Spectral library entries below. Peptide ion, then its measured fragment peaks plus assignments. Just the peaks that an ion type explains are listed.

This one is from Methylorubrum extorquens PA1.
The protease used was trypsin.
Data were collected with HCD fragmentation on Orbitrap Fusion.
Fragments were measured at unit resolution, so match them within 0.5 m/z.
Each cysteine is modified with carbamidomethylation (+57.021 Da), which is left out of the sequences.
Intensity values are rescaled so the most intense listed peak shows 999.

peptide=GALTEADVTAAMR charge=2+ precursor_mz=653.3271
(129.1,338) b2
(242.1,337) b3
(343.2,366) b4
(430.4,424) y4-H2O
(472.4,999) b5
(473.5,225) b5 13C
(525.3,240) b6-H2O
(549.1,398) y5
(589.5,278) y11 2+
(644.5,307) precursor-H2O 2+
(648.4,272) y6
(763.5,378) y7
(834.5,655) y8
(835.5,227) y8 13C
(963.7,248) y9
(1064.7,229) y10
Conf.: firm, 99%

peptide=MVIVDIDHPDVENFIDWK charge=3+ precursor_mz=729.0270
(120.1,35) immonium F
(130.2,42) y1-NH3
(147.1,41) y1
(203.2,999) a2
(213.2,98) b2-H2O
(231.1,547) b2
(333.2,307) y2
(344.3,125) b3
(448.1,126) y3
(700.5,63) y11 2+
(758.1,54) y12 2+
(814.5,59) y13 2+
(872.4,422) y14 2+
(921.9,516) y15 2+
(933.6,49) y7-H2O
(978.3,731) y16 2+
(1262.7,152) y10
(1263.7,129) y10 13C
Conf.: firm, 99%

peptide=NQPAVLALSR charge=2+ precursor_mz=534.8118
(175.1,54) y1
(215.2,34) a2
(225.1,23) b2-H2O
(226.1,274) b2-NH3
(243.1,298) b2
(375.2,38) y3
(413.8,239) y8 2+
(446.5,117) y4
(559.4,198) y5
(560.4,24) y5 13C
(658.6,141) y6
(659.6,32) y6 13C
(729.6,114) y7
(826.7,999) y8
(827.6,165) y8 13C
Conf.: firm, 99%

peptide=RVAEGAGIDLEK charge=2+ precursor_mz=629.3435
(147.2,236) y1
(258.3,228) y2-H2O
(276.1,302) y2
(389.3,291) y3
(390.2,106) y3 13C
(456.6,119) b4
(584.4,95) b6
(641.6,198) b7
(754.8,376) b8
(851.7,80) b9-H2O
(869.7,999) b9
(870.7,147) b9 13C
(982.8,78) b10
(1111.8,261) b11
(1112.7,146) b11 13C
Conf.: firm, 99%